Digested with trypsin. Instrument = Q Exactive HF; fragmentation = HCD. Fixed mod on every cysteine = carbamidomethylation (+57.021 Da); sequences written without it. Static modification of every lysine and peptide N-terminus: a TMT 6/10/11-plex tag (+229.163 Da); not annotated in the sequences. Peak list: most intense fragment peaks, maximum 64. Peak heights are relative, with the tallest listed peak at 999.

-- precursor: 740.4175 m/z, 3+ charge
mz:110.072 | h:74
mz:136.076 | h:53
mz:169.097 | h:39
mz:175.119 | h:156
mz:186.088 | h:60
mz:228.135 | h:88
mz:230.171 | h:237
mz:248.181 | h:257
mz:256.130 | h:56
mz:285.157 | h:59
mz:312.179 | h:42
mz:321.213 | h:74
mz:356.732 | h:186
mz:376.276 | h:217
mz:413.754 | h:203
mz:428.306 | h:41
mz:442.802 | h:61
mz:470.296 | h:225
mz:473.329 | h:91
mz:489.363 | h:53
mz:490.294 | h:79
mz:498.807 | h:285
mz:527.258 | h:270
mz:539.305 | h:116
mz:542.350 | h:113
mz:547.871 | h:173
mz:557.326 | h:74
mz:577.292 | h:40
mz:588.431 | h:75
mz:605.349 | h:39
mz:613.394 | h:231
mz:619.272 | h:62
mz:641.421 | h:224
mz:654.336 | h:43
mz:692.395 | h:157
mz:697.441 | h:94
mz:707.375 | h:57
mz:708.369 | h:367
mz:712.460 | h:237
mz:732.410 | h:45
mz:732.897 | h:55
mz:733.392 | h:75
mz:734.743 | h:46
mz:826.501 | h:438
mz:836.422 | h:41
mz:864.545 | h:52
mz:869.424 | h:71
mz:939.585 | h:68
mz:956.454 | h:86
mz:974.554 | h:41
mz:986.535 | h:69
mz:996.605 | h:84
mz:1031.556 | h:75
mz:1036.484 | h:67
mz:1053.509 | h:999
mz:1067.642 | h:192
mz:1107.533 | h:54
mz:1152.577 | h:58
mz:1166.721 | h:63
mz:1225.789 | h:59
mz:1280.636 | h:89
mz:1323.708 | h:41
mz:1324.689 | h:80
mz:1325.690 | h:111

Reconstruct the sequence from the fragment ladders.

The precursor ion (m/z 740.4175, charge 3+) has a neutral mass of 2218.231 Da.

y ions: C-terminus first, starting mass water plus a proton (19.018):
y1 175.119: +156.101 = R
y2 312.179: +137.060 = H
y4 539.305: +227.126 = possibly A + R, or L/I + N, or Q + V (order not shown)
y5 654.336: +115.031 = D
y7 869.424: +215.088 = possibly N + T, or Q + S (order not shown)
y8 956.454: +87.030 = S
y9 1053.509: +97.055 = P
y10 1152.577: +99.068 = V
y ion 1280.636: +128.059 = possibly Q, or A + G (order not shown)
MH+ - last y ion: 938.60 = a stretch of undetermined residues

The b ladder begins at 1.007 (a proton) and is read from the N-terminus:
b2 428.306: +427.299 = a mass that would fit V + V, after taking off the terminal +229.16
b3 542.350: +114.044 = N
b4 641.421: +99.071 = V
b5 712.460: +71.039 = A
b6 826.501: +114.041 = N
b7 939.585: +113.084 = L/I
b8 996.605: +57.020 = G
b9 1067.642: +71.037 = A
b10 1166.721: +99.079 = V

What the steps support is [427.299]NVANLGAVPS[215.088]D[227.126]HR; they leave the rest open. L stands for leucine or isoleucine, which have the same mass.

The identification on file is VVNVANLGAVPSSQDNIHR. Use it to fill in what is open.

427.299: [TMT6plex]-VV, 427.300 by calculation
215.088: SQ, 215.091 by calculation
227.126: NI, 227.127 by calculation
The whole peptide comes to 2218.202 Da, against 2218.231 measured.

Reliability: probable, 90%
Ion assignments: 175.119 = y1; 312.179 = y2; 539.305 = y4; 654.336 = y5; 869.424 = y7; 956.454 = y8; 1053.509 = y9; 527.258 = y9²⁺; 1152.577 = y10; 1280.636 = y12; 428.306 = b2; 542.350 = b3; 641.421 = b4; 712.460 = b5; 826.501 = b6; 939.585 = b7; 996.605 = b8; 1067.642 = b9; 1166.721 = b10; 1036.484 = y9-NH3; 186.088 = internal-AN; 228.135 = internal-NL; 285.157 = internal-NVA; 110.072 = imm H; 230.171 = whole tag